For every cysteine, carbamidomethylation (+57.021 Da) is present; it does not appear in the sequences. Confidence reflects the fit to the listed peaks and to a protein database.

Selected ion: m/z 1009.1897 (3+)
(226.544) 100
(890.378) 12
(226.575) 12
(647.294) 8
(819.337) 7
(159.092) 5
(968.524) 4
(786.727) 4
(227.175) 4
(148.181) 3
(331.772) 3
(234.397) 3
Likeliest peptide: LLSSAVLDVREQAVWALGNIAGDSPQCR - 60%; none of these - 40%
Explained peaks: 159.092 immonium W; 227.175 b(2); 647.294 y(5); 819.337 y(7); 890.378 y(8)

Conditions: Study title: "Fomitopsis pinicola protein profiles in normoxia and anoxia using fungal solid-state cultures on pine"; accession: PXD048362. The sample originates from Fomitopsis pinicola. The protease here was trypsin. Tandem mass spectra were obtained on Orbitrap Exploris 480.